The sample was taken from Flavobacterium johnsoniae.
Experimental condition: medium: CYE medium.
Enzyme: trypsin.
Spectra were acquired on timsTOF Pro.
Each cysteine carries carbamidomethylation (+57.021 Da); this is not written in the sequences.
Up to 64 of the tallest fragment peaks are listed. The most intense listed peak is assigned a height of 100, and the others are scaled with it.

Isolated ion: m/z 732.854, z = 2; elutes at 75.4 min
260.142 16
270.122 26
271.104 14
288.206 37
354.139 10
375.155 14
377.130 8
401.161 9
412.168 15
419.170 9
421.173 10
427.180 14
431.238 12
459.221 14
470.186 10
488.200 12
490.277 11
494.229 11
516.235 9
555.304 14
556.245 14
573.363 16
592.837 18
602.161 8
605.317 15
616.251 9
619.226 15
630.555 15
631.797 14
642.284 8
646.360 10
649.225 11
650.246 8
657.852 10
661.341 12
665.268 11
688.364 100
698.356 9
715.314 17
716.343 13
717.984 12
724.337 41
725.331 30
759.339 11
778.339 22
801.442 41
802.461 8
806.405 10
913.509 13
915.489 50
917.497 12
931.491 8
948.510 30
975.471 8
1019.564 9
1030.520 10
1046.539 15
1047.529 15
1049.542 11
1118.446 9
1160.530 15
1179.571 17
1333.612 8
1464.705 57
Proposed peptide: WTMMNLGEVDIR (prob. 90%)
Chemical formula: C63H101N17O19S2; Calculated monoisotopic mass: 1463.6901 Da; Share of listed intensity explained: 41%; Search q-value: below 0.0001; Order not shown by the fragments: W1-M3, G7-D10, I11-R12
Ions assigned:
- y2, 288.206
- y6, 688.364
- y7, 801.442
- y8, 915.489
- y9, 1046.539
- b3, 419.170
- y10-NH3, 1160.530
- b2-H2O, 270.122
- b3-H2O, 401.161
- b6-H2O, 759.339
- a2, 260.142
- precursor-NH3^2, 724.337
- precursor, 1464.705
- int MMN, 377.130